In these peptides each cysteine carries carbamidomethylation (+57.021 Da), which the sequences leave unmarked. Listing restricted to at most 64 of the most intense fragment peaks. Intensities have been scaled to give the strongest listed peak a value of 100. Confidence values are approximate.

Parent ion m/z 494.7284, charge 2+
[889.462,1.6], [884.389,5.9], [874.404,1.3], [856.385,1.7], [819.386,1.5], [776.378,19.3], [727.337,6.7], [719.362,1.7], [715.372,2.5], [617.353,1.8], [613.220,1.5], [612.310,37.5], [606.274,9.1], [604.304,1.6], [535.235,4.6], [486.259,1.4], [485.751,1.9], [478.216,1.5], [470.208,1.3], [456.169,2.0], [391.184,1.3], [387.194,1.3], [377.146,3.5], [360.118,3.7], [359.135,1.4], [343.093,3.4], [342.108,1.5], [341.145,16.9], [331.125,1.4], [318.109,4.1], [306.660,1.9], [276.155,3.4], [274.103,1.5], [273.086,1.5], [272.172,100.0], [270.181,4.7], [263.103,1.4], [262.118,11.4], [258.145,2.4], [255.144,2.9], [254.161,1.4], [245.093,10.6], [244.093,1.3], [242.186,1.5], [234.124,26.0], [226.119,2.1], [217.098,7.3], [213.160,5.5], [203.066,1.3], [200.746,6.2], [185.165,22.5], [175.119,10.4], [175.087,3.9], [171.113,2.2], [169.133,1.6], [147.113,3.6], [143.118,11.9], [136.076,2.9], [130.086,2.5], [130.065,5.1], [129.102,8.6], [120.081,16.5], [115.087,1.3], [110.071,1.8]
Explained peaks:
  175.119 y1 +R
  272.172 y2 +P
  387.194 y3 +D
  612.310 y5 +PQ
  306.660 y5^2
  727.337 y6 +D
  874.404 y7 +F
  262.118 b2 +NF
  377.146 b3 +D
  254.161 y2-18
  255.144 y2-17
  245.093 b2-17
  359.135 b3-18
  360.118 b3-17
  234.124 a2
  226.119 internal PQ
  244.093 internal QD
  263.103 internal FD
  341.145 internal DPQ
  456.169 internal DPQD
  120.081 immonium F
Match: NFDPQDPR
Chance of being right: 0.99
Mods: none
Molecular formula: C42H61N13O15
Theoretical neutral mass: 987.4410 Da
Error: +1.3 ppm
Intensity explained: 60%
Bonds covered: 6 of 7
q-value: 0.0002
Protein: CREG-like beta-barrel domain-containing protein (GEV33_013651, A0A8J6H6S5)
Location: 120-127
Measured neutral mass: 987.442 Da
Order not shown by the fragments: P4-Q5

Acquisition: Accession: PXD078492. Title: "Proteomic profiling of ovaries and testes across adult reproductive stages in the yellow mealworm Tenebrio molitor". Derived from Tenebrio molitor. Experimental condition: material: ovary; time: 1 days post-eclosion. Digested with trypsin. Note that the data were acquired on Q Exactive HF with HCD fragmentation.